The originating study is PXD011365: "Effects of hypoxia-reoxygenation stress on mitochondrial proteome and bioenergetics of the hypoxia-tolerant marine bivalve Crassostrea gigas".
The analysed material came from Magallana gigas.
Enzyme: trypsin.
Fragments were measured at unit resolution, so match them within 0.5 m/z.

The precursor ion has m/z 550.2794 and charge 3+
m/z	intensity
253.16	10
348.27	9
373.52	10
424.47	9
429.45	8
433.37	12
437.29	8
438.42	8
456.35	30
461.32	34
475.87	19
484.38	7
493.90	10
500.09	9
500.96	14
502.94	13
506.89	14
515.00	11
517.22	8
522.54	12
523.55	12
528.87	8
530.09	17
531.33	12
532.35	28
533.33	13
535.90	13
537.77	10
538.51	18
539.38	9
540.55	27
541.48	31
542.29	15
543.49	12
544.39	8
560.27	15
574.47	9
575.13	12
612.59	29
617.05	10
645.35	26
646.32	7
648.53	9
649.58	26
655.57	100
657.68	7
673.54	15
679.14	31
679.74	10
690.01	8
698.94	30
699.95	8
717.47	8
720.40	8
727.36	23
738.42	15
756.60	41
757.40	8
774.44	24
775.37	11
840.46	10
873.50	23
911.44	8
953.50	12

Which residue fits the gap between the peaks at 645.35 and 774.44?
gap=129.09; residue=glutamate (E); residue mass=129.04

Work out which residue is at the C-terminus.
Arginine (R).

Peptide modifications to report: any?
No reportable modification.

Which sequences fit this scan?
HDTLVATHEDLLER 0.99

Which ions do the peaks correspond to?
756.60 -> y13^2, 456.35 -> y7^2, 698.94 -> y12^2, 645.35 -> y5, 774.44 -> y6, 738.42 -> b7, 560.27 -> b10^2, 673.54 -> b12^2, 506.89 -> y8^2, 502.94 -> b9^2, 775.37 -> y6 isotope, 253.16 -> b2, 617.05 -> b11^2, 648.53 -> y11^2, 911.44 -> y7, 720.40 -> b7-18, 438.42 -> b8^2, 690.01 -> y12-18^2, 646.32 -> y5 isotope

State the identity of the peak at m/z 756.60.
The annotation at m/z 756.60 is y13^2, which stands for the last 13 residues (DTLVATHEDLLER), charge 2+.